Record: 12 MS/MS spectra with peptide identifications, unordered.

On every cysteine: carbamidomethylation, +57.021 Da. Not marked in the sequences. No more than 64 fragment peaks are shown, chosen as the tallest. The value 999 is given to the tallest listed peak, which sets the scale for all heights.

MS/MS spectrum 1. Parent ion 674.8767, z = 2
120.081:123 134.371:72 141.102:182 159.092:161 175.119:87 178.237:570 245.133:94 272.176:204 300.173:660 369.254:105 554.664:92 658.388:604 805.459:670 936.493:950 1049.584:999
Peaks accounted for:
- 175.119: y1+
- 658.388: y6+
- 805.459: y7+
- 936.493: y8+
- 1049.584: y9+
- 300.173: b2+
- 272.176: a2+
- 245.133: internal LM
- 120.081: F immonium
- 159.092: W immonium
First choice: IWLMFPSVSLR
Confidence: 0.99
Bond coverage: 5 of 10 | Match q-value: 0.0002

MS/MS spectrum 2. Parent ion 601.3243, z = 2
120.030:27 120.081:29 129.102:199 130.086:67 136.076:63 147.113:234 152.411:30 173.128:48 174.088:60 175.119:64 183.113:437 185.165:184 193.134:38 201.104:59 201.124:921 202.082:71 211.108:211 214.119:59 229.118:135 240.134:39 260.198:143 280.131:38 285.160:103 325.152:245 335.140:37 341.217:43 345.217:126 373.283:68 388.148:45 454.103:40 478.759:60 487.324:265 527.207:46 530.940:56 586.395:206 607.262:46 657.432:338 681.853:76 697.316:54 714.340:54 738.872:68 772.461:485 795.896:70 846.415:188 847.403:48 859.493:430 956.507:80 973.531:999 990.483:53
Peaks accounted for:
- 147.113: y1+
- 260.198: y2+
- 373.283: y3+
- 487.324: y4+
- 586.395: y5+
- 657.432: y6+
- 772.461: y7+
- 859.493: y8+
- 973.531: y9+
- 229.118: b2+
- 129.102: y1-H2O+
- 130.086: y1-NH3+
- 956.507: y9-NH3+
- 478.759: y9-NH3++
- 211.108: b2-H2O+
- 325.152: b3-H2O+
- 527.207: b5-H2O+
- 697.316: b7-H2O+
- 201.124: a2+
- 174.088: internal NS-CO
- 202.082: internal NS
- 214.119: internal VN
- 341.217: internal NLL
- 388.148: internal NSDA
First choice: EVNSDAVNLLK
Confidence: 0.99
Bond coverage: 9 of 10 | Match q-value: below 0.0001

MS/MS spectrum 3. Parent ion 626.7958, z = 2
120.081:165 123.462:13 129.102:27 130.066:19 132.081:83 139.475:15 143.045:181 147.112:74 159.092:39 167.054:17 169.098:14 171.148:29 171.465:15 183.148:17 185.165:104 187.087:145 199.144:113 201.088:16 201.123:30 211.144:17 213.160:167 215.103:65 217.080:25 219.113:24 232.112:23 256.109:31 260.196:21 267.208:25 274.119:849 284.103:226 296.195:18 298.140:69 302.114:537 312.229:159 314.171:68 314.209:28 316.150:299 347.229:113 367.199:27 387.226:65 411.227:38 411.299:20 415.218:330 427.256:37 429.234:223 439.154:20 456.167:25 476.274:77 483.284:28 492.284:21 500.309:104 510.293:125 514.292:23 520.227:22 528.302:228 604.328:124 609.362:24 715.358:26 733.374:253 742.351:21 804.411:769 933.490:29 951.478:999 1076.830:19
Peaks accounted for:
- 147.112: y1+
- 260.196: y2+
- 347.229: y3+
- 476.274: y4+
- 604.328: y5+
- 733.374: y6+
- 804.411: y7+
- 951.478: y8+
- 302.114: b2+
- 520.227: b4+
- 129.102: y1-H2O+
- 715.358: y6-H2O+
- 284.103: b2-H2O+
- 274.119: a2+
- 201.088: internal AE
- 201.123: internal SL
- 217.080: internal ES
- 219.113: internal FA
- 120.081: F immonium
- 159.092: W immonium
First choice: DWFAEQESLK
Confidence: 0.99
Bond coverage: 8 of 9 | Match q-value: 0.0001

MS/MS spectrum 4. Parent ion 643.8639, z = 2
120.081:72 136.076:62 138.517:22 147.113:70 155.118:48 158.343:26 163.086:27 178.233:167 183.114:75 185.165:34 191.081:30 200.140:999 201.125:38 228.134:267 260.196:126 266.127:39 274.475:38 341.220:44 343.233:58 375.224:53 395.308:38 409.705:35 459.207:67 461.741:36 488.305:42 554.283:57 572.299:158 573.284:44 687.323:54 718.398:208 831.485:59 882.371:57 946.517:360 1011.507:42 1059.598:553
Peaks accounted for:
- 147.113: y1+
- 260.196: y2+
- 375.224: y3+
- 488.305: y4+
- 718.398: y6+
- 831.485: y7+
- 946.517: y8+
- 1059.598: y9+
- 228.134: b2+
- 341.220: b3+
- 200.140: a2+
- 459.207: internal DITE
First choice: NILDITELDIK
Confidence: 0.99
Bond coverage: 8 of 10 | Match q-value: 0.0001

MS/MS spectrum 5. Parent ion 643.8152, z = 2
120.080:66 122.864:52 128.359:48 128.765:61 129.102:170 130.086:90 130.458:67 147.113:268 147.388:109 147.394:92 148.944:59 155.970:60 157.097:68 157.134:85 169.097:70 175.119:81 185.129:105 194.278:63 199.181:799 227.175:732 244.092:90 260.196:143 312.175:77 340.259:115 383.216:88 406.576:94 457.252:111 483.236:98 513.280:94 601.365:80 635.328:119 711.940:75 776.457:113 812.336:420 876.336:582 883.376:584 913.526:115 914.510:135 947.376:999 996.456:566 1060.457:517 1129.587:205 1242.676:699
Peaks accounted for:
- 175.119: y1+
- 876.336: y7+
- 947.376: y8+
- 1060.457: y9+
- 227.175: b2+
- 340.259: b3+
- 812.336: y7-CH4SO+
- 883.376: y8-CH4SO+
- 996.456: y9-CH4SO+
- 199.181: a2+
- 157.134: internal IA-CO
- 185.129: internal IA
First choice: LIIAGM[Oxidation]SCYSR
Confidence: 0.90
Bond coverage: 4 of 10 | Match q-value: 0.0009

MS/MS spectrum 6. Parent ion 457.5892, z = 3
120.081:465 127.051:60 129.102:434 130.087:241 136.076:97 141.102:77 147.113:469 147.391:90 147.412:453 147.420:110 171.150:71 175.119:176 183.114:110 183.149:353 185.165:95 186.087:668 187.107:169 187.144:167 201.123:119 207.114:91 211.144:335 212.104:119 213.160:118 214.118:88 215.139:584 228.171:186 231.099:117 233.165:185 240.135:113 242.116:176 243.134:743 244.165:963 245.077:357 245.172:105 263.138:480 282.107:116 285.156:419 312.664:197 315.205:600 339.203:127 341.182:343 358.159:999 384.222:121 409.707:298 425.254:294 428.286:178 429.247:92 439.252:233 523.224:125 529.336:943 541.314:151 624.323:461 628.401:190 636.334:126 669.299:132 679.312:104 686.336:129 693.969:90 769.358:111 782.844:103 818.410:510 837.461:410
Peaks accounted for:
- 147.113: y1+
- 244.165: y2+
- 315.205: y3+
- 428.286: y4+
- 529.336: y5+
- 628.401: y6+
- 186.087: b2+
- 285.156: b3+
- 384.222: b4+
- 129.102: y1-H2O+
- 130.087: y1-NH3+
- 358.159: internal EEV
First choice: ANVVTEEVTIAPK
Confidence: 0.99
Bond coverage: 9 of 12 | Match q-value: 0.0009

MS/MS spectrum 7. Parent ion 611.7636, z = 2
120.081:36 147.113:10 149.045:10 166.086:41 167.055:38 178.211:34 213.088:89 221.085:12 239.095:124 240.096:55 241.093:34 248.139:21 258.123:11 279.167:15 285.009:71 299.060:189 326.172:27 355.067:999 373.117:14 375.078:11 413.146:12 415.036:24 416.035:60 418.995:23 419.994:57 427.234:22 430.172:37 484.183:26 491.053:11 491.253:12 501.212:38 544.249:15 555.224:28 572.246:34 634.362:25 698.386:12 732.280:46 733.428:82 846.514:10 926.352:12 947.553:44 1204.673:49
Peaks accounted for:
- 166.086: y1+
- 279.167: y2+
- 491.253: y4+
- 430.172: b3+
- 501.212: b4+
- 572.246: b5+
- 732.280: b6+
- 413.146: b3-NH3+
- 484.183: b4-NH3+
- 555.224: b5-NH3+
- 926.352: b8-H2O+
- 544.249: a5+
- 120.081: F immonium
First choice: QDWAACPDIF
Confidence: 0.90
Bond coverage: 6 of 9 | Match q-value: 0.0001

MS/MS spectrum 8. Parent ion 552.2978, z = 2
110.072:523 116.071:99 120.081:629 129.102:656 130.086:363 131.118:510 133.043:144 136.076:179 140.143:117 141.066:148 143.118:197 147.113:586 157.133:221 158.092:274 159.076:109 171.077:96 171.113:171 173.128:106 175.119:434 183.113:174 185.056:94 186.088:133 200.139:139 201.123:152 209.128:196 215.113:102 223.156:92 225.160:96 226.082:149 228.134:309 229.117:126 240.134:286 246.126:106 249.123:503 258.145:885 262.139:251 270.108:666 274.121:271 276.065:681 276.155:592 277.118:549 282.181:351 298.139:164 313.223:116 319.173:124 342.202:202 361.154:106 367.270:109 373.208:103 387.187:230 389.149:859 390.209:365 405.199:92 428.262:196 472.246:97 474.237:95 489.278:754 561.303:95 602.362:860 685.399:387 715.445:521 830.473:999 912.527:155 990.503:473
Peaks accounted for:
- 175.119: y1+
- 319.173: y3+
- 390.209: y4+
- 489.278: y5+
- 602.362: y6+
- 715.445: y7+
- 830.473: y8+
- 990.503: y9+
- 274.121: b2+
- 389.149: b3+
- 158.092: y1-NH3+
- 215.113: y2-NH3+
- 472.246: y5-NH3+
- 246.126: a2+
- 361.154: a3+
- 240.134: internal VAS-H2O
- 258.145: internal VAS
- 342.202: internal DII
- 133.043: C(cam) immonium
First choice: ICDIIVASGR
Confidence: 0.99
Bond coverage: 8 of 9 | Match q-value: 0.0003

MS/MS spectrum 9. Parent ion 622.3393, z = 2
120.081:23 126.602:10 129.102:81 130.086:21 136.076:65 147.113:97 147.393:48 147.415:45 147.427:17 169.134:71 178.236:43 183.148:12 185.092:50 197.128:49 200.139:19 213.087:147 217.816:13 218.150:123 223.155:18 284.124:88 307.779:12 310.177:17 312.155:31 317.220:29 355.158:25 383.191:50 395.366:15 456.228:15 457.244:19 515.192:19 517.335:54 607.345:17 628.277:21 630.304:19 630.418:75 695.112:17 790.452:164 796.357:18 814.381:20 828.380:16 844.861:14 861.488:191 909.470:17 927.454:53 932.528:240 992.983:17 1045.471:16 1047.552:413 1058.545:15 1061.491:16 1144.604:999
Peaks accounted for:
- 147.113: y1+
- 218.150: y2+
- 317.220: y3+
- 517.335: y5+
- 630.418: y6+
- 790.452: y7+
- 861.488: y8+
- 932.528: y9+
- 1047.552: y10+
- 1144.604: y11+
- 197.128: b2+
- 312.155: b3+
- 383.191: b4+
- 814.381: b8+
- 927.454: b9+
- 129.102: y1-H2O+
- 130.086: y1-NH3+
- 200.139: y2-H2O+
- 796.357: b8-H2O+
- 169.134: a2+
- 185.092: internal PD-CO
- 213.087: internal PD
- 284.124: internal PDA
- 515.192: internal PDAAC
- 628.277: internal PDAACL
First choice: VPDAACLSLVAK
Confidence: 0.99
Bond coverage: 11 of 11 | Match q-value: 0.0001

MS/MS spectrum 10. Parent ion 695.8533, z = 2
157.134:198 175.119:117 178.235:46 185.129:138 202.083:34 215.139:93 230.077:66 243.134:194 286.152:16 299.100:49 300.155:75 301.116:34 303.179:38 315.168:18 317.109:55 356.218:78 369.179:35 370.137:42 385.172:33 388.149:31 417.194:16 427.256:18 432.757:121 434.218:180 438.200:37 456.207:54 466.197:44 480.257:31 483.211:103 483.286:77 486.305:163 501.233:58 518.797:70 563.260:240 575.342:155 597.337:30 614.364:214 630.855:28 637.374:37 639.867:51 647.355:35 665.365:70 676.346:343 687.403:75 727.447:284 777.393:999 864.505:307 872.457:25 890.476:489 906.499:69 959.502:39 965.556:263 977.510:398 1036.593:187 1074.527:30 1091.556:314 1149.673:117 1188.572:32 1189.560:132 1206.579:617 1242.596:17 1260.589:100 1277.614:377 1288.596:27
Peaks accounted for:
- 175.119: y1+
- 303.179: y2+
- 434.218: y3+
- 563.260: y4+
- 676.346: y5+
- 777.393: y6+
- 890.476: y7+
- 977.510: y8+
- 1091.556: y9+
- 1206.579: y10+
- 1277.614: y11+
- 185.129: b2+
- 300.155: b3+
- 501.233: b5+
- 286.152: y2-NH3+
- 417.194: y3-NH3+
- 959.502: y8-H2O+
- 480.257: y8-H2O++
- 1074.527: y9-NH3+
- 1188.572: y10-H2O+
- 1189.560: y10-NH3+
- 1260.589: y11-NH3+
- 157.134: a2+
- 202.083: internal NS
- 215.139: internal LT
- 230.077: internal DN
- 243.134: internal LE
- 299.100: internal DNS-H2O
- 301.116: internal ADN
- 315.168: internal NSL
- 317.109: internal DNS
- 388.149: internal ADNS
First choice: IADNSLTLEMQR
Confidence: 0.99
Bond coverage: 11 of 11 | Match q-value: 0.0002

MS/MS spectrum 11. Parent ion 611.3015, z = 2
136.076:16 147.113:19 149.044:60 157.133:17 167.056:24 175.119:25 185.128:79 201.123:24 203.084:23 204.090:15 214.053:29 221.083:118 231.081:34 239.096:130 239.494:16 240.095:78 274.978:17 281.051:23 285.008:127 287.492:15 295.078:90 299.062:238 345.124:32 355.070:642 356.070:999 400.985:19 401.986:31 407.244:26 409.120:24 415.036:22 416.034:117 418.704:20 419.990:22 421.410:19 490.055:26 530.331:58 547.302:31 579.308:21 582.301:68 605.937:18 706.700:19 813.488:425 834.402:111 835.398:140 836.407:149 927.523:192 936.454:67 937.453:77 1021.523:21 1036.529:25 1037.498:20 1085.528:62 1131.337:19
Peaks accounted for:
- 175.119: y1+
- 530.331: y4+
- 813.488: y7+
- 407.244: y7++
- 927.523: y8+
- 295.078: b2+
- 409.120: b3+
- 231.081: b2-CH4SO+
- 345.124: b3-CH4SO+
First choice: M[Oxidation]M[Oxidation]NPSVLLER
Confidence: 0.90
Bond coverage: 4 of 9 | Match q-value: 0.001

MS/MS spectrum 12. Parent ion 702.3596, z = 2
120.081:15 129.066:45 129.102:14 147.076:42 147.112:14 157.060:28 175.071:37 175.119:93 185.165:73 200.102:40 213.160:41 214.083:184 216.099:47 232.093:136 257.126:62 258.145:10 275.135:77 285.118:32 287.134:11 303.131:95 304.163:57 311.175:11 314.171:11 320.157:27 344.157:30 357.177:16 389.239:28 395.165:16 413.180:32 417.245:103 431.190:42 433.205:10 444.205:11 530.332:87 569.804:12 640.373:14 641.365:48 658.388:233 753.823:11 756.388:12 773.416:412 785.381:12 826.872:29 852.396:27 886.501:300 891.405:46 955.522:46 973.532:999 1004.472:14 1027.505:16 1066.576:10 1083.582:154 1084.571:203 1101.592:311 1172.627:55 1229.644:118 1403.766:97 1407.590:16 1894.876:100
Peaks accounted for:
- 175.119: y1+
- 304.163: y2+
- 417.245: y3+
- 530.332: y4+
- 658.388: y5+
- 773.416: y6+
- 886.501: y7+
- 973.532: y8+
- 1101.592: y9+
- 1172.627: y10+
- 1229.644: y11+
- 175.071: b2+
- 232.093: b3+
- 303.131: b4+
- 431.190: b5+
- 287.134: y2-NH3+
- 640.373: y5-H2O+
- 641.365: y5-NH3+
- 756.388: y6-NH3+
- 955.522: y8-H2O+
- 1083.582: y9-H2O+
- 1084.571: y9-NH3+
- 157.060: b2-H2O+
- 214.083: b3-H2O+
- 285.118: b4-H2O+
- 413.180: b5-H2O+
- 147.076: a2+
- 275.135: a4+
- 129.066: internal GA
- 200.102: internal AQ
- 216.099: internal QS
- 257.126: internal GAQ
- 344.157: internal SGAQ
- 357.177: internal LDQ
First choice: SSGAQSLDQLLER
Confidence: 0.99
Bond coverage: 11 of 12 | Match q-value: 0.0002

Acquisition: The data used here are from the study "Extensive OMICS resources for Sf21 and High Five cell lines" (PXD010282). Species in the dataset: Spodoptera frugiperda and Trichoplusia ni. Digestion enzyme: trypsin. Note that fragments of known charge are reported as if singly charged.